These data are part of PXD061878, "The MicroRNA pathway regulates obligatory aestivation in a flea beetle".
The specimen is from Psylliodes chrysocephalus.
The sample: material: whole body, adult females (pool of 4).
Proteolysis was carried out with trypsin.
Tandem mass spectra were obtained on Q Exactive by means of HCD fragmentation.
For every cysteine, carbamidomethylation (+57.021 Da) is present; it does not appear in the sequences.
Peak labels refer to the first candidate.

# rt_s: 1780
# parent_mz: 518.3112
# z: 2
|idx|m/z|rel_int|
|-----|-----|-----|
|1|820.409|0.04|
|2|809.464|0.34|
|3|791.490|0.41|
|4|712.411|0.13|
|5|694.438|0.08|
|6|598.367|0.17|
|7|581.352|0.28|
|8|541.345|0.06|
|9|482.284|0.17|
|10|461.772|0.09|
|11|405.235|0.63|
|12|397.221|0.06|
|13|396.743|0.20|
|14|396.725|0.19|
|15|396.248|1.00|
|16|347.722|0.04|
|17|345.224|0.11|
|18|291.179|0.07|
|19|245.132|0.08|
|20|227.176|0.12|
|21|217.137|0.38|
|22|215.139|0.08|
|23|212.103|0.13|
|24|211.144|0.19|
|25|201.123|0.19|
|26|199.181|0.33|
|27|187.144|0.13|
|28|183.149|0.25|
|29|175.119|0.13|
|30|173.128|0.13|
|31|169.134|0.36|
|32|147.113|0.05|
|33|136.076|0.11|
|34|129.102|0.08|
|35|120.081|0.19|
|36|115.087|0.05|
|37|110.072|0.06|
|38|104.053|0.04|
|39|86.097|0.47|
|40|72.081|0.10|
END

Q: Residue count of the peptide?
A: Residues: 9.

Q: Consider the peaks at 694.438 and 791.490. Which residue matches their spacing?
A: The gap is 97.052, which matches proline (P), residue mass 97.053.

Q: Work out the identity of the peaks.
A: y(7)^2 at 396.248; imm L/I at 86.097; y(7) at 791.490; a(2) at 217.137; y(5) at 581.352; int(PI-CO) at 183.149; int(PI) at 211.144; y(4) at 482.284; y(1) at 175.119; y(3) at 345.224; imm V at 72.081; y(8)^2 at 461.772; b(2) at 245.132; y(6) at 694.438; y(5)^2 at 291.179; imm H at 110.072; imm M at 104.053; y(6)^2 at 347.722

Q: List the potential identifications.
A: LMPIVHGLR (99%)

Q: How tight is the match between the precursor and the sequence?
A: Expected m/z 518.3102; deviation +1.9 ppm.

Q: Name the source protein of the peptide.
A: Inositol-1-monophosphatase (PSYICH_LOCUS8652, A0A9P0CXH8), residues 186 to 194.

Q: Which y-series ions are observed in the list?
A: y1, y3, y4, y5, y6, y7 and y8.